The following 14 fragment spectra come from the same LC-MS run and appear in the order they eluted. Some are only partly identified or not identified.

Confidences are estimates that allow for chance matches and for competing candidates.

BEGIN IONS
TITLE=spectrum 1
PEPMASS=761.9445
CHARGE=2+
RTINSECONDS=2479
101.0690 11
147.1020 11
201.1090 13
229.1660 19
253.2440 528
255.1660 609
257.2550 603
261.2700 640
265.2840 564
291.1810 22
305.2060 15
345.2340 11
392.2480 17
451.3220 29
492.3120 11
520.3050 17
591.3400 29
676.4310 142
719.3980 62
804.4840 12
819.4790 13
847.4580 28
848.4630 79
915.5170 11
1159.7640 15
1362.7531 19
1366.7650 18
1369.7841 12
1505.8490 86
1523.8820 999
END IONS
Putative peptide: [TMTpro]-SQAQQPQK[TMTpro], 0.90
Peaks accounted for: 392.2480 -> b1, 451.3220 -> y1, 492.3120 -> a2, 520.3050 -> b2, 591.3400 -> b3, 676.4310 -> y3, 719.3980 -> b4, 804.4840 -> y4, 847.4580 -> b5, 915.5170 -> y5-NH3

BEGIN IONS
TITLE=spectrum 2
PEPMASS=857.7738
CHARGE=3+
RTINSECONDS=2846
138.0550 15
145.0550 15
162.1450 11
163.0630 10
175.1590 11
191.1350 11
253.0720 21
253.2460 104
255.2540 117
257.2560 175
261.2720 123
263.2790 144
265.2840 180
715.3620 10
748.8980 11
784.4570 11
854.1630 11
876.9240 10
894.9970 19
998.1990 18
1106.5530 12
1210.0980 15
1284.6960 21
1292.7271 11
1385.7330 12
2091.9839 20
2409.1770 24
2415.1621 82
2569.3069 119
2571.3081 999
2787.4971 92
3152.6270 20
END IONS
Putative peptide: [TMTpro]-DDK[TMTpro]GC[Carbamidomethyl]TGSAGGSSGSSTK[TMTpro], 0.60
Peaks accounted for: 715.3620 -> b8(2+), 2571.3081 -> prec

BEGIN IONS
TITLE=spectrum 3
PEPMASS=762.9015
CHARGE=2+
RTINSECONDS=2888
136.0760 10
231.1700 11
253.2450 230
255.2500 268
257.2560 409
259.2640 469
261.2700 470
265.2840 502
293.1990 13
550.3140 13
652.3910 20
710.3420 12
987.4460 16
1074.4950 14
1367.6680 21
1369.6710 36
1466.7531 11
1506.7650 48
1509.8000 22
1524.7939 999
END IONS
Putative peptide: [TMTpro]-SASC[Carbamidomethyl]YNSK[TMTpro], 0.90
Peaks accounted for: 136.0760 -> Y immonium, 550.3140 -> b3, 652.3910 -> y3, 710.3420 -> b4, 987.4460 -> b6, 1524.7939 -> prec

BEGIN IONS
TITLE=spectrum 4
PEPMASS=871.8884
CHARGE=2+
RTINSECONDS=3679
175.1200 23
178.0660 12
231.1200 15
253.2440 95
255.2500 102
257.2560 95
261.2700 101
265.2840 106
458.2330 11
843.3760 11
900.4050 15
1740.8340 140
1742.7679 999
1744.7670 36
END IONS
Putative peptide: [TMTpro]-FC[Carbamidomethyl]C[Carbamidomethyl]QPC[Carbamidomethyl]QPGER, 0.90
Peaks accounted for: 175.1200 -> y1, 458.2330 -> y4, 843.3760 -> y7, 900.4050 -> b4, 1742.7679 -> prec

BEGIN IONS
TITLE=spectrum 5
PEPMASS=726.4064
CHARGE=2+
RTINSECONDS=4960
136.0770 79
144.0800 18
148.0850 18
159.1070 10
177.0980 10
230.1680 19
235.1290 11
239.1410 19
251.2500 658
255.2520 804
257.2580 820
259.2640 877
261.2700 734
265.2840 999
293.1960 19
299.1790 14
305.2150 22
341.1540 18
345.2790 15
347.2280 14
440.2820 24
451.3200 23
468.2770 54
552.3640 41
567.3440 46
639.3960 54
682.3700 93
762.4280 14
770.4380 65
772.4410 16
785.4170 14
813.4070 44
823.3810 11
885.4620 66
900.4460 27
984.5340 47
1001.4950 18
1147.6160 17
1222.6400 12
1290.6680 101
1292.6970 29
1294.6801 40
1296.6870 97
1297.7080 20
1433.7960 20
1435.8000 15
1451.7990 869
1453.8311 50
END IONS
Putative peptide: [TMTpro]-YVDMSTK[TMTpro], 0.90
Peaks accounted for: 136.0770 -> Y immonium, 305.2150 -> whole tag, 440.2820 -> a1, 451.3200 -> y1, 468.2770 -> b1, 552.3640 -> y2, 567.3440 -> b2, 639.3960 -> y3, 682.3700 -> b3, 770.4380 -> y4, 785.4170 -> a4, 813.4070 -> b4, 885.4620 -> y5, 900.4460 -> b5, 984.5340 -> y6, 1001.4950 -> b6, 1451.7990 -> prec

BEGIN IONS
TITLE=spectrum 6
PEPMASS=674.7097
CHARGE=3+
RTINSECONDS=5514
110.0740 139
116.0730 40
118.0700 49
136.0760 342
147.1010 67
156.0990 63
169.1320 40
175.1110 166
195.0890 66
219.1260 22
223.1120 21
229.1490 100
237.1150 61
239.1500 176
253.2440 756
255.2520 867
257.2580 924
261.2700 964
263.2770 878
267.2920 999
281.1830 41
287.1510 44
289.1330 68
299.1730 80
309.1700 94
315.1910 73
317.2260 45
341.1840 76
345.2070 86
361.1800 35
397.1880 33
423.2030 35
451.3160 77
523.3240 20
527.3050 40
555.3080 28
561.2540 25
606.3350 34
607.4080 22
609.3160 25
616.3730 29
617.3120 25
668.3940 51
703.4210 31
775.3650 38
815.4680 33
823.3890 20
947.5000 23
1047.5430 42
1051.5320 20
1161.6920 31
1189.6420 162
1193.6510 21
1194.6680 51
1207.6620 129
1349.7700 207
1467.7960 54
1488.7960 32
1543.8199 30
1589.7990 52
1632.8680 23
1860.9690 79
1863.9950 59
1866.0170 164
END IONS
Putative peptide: [TMTpro]-SYLFPTSAEDRK[TMTpro], 0.90
Peaks accounted for: 136.0760 -> Y immonium, 451.3160 -> y1, 527.3050 -> a2, 555.3080 -> b2, 668.3940 -> b3, 815.4680 -> b4, 1189.6420 -> y8-H2O, 1207.6620 -> y8, 1467.7960 -> y10

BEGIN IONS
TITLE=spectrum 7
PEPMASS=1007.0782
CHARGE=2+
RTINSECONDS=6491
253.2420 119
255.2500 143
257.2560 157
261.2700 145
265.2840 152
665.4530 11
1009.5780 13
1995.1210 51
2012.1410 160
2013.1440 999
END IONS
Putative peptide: [TMTpro]-AQTSLNSLNDLTK[TMTpro], 0.60
Peaks accounted for: 665.4530 -> y3, 2013.1440 -> prec

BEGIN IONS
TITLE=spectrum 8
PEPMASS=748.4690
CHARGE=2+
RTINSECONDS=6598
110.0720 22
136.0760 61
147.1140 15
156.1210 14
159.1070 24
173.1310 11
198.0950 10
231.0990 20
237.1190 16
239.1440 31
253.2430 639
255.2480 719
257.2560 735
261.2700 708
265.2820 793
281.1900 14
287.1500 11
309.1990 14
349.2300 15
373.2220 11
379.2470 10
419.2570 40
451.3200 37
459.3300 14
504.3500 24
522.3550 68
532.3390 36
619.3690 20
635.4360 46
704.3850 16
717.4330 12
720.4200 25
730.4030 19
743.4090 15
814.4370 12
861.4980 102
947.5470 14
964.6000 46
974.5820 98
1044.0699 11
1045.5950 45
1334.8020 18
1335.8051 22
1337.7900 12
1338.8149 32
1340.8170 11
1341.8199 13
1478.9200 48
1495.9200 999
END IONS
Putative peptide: [TMTpro]-NISEIIAK[TMTpro], 0.90
Peaks accounted for: 419.2570 -> b1, 451.3200 -> y1, 504.3500 -> a2, 522.3550 -> y2, 532.3390 -> b2, 619.3690 -> b3, 635.4360 -> y3, 730.4030 -> b4-H2O, 861.4980 -> b5, 964.6000 -> y6, 974.5820 -> b6

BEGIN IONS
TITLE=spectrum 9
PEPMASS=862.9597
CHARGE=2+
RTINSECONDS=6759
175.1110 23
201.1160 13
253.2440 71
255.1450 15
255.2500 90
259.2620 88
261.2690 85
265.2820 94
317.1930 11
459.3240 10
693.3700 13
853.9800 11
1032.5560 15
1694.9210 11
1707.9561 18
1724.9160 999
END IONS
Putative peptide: [TMTpro]-SSVDLSSLC[Carbamidomethyl]ISPR, 0.60
Peaks accounted for: 255.1450 -> y2-NH3, 693.3700 -> b4, 1032.5560 -> y9, 1724.9160 -> prec

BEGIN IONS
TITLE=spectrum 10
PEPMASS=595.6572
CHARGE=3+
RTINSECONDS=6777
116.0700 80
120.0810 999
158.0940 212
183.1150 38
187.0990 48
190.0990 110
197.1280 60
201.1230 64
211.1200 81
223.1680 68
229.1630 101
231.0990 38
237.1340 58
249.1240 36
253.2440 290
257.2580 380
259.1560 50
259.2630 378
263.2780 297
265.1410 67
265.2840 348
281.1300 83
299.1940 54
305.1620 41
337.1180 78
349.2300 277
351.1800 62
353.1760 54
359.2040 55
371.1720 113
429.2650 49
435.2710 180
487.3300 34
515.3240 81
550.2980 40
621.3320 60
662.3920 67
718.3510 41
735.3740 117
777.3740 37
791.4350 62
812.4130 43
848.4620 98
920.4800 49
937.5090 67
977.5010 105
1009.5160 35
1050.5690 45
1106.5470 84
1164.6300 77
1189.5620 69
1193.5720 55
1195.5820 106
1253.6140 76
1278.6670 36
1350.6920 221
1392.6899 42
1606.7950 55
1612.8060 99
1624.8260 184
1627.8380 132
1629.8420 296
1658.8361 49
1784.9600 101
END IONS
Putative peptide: [TMTpro]-ARFEELNADLFR, 0.99
Peaks accounted for: 120.0810 -> F immonium, 158.0940 -> y1-NH3, 305.1620 -> y2-NH3, 435.2710 -> y3, 515.3240 -> b2-NH3, 550.2980 -> y4, 621.3320 -> y5, 662.3920 -> b3-NH3, 718.3510 -> y6-NH3, 735.3740 -> y6, 791.4350 -> b4-NH3, 848.4620 -> y7, 920.4800 -> b5-NH3, 937.5090 -> b5, 977.5010 -> y8, 1106.5470 -> y9, 1164.6300 -> b7, 1253.6140 -> y10, 1350.6920 -> b9, 1392.6899 -> y11-NH3, 1784.9600 -> prec

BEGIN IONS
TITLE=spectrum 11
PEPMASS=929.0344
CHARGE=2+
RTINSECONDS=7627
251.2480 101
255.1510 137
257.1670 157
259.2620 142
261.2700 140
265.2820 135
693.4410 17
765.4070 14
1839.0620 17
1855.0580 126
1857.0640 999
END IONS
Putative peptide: [TMTpro]-ESLMSQAIELK[TMTpro], 0.60
Peaks accounted for: 693.4410 -> y3, 765.4070 -> b4, 1857.0640 -> prec

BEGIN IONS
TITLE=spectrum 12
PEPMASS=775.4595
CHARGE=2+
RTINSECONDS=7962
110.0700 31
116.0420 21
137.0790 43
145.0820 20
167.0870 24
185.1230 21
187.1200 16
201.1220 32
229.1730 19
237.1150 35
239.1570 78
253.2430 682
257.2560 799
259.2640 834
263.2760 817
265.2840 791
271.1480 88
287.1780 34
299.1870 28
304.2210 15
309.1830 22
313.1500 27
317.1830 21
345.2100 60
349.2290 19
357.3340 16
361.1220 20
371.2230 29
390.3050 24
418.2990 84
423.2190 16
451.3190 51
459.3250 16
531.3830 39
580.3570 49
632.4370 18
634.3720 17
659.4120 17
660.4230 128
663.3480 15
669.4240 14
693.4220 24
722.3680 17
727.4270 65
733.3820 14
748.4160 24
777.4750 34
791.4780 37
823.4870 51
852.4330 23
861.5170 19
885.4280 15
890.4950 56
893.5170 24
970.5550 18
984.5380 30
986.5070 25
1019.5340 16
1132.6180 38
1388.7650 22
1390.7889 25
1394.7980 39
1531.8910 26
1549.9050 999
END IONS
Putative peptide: [TMTpro]-IIEYFEK[TMTpro], 0.85
Peaks accounted for: 390.3050 -> a1, 418.2990 -> b1, 451.3190 -> y1, 531.3830 -> b2, 580.3570 -> y2, 660.4230 -> b3, 727.4270 -> y3, 823.4870 -> b4, 890.4950 -> y4, 970.5550 -> b5, 1019.5340 -> y5, 1132.6180 -> y6, 1549.9050 -> prec

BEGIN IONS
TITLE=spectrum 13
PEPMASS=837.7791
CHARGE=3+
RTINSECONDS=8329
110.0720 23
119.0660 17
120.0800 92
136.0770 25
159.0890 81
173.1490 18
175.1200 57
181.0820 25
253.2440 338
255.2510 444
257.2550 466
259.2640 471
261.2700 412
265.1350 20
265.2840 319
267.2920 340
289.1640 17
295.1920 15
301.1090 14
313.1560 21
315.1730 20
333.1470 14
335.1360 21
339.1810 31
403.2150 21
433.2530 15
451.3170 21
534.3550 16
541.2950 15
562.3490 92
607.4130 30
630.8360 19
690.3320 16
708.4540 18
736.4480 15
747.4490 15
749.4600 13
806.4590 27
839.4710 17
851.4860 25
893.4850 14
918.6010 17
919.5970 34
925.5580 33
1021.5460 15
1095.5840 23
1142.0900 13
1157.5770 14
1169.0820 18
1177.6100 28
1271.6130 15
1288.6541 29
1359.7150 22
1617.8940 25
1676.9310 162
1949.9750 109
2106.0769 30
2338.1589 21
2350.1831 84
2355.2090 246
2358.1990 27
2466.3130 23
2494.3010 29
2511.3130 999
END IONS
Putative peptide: [TMTpro]-TGVPFSQMVFFDDEK[TMTpro]R, 0.90
Peaks accounted for: 120.0800 -> F immonium, 175.1200 -> y1, 534.3550 -> a3, 562.3490 -> b3, 607.4130 -> y2, 630.8360 -> y7(2+), 736.4480 -> y3, 806.4590 -> b5, 851.4860 -> y4, 893.4850 -> b6, 1021.5460 -> b7, 1095.5840 -> y6-H2O, 1169.0820 -> b15(2+), 1359.7150 -> y8, 1949.9750 -> y13, 2106.0769 -> y15, 2511.3130 -> prec

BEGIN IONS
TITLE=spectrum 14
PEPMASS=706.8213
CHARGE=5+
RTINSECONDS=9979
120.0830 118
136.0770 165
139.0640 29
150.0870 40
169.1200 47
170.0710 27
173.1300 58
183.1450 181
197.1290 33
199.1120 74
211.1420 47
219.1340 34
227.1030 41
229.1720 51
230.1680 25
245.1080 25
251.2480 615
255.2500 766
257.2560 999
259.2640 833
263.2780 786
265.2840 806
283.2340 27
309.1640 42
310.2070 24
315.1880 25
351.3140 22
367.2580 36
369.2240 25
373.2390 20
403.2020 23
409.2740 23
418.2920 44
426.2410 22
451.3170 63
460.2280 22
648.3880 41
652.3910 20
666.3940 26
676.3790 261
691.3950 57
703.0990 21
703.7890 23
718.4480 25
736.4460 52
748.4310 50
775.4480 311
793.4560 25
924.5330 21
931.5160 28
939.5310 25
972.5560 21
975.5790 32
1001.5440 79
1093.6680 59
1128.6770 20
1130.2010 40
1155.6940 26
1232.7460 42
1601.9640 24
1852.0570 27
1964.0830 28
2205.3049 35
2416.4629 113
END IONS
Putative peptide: [TMTpro]-IEEVPELPLVVEDK[TMTpro]VEGYK[TMTpro]K[TMTpro], 0.90
Peaks accounted for: 136.0770 -> Y immonium, 418.2920 -> b1, 451.3170 -> y1, 648.3880 -> a3, 676.3790 -> b3, 703.0990 -> y10(3+), 775.4480 -> b4, 1001.5440 -> b6, 1232.7460 -> y5, 2416.4629 -> y13

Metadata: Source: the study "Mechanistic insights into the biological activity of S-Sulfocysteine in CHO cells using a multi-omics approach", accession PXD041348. Material from Cricetulus griseus was analysed. Experimental condition: run type: fraction series; strain: CHO-K1 GS; material: cells; extract: tryptic peptides, high pH reversed-phase fraction; fraction: fraction 3. The protease used was trypsin. The instrument used was timsTOF Pro.